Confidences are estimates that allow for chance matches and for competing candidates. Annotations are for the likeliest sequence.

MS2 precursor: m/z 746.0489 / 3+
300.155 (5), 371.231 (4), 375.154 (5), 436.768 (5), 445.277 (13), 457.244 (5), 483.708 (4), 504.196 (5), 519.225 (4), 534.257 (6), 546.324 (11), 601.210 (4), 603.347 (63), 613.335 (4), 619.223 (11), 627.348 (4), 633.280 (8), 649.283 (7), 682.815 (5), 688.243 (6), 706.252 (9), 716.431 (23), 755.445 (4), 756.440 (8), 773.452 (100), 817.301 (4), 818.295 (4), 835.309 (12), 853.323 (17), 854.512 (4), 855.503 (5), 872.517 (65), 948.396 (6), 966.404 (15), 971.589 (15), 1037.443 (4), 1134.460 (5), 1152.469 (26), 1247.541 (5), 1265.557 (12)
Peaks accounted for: {"773.452": "y8", "872.517": "y9", "603.347": "y6", "1152.469": "b11", "716.431": "y7", "853.323": "b8", "971.589": "y10", "966.404": "b9", "445.277": "y4", "835.309": "b8-18", "1265.557": "b12", "619.223": "b6", "546.324": "y5", "706.252": "b7", "688.243": "b7-18", "948.396": "b9-18", "436.768": "y9^2", "300.155": "internal IAD", "504.196": "b5", "375.154": "b4", "1247.541": "b12-18", "1134.460": "b11-18", "1037.443": "b10", "601.210": "b6-18", "371.231": "y3-17", "755.445": "y8-18", "854.512": "y9-18"}
Best hit: SGETEDSFIADLVVGLGTGQIK
Confidence: confident, 99%
Error: -1.0 ppm
Intensity explained: 87%
Order not fixed by the main ion series: S1-T4, G19-K22

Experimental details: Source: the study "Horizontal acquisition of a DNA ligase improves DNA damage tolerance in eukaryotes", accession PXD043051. Derived from Adineta vaga. Proteins were subjected to digestion with trypsin. The instrument used was timsTOF Pro.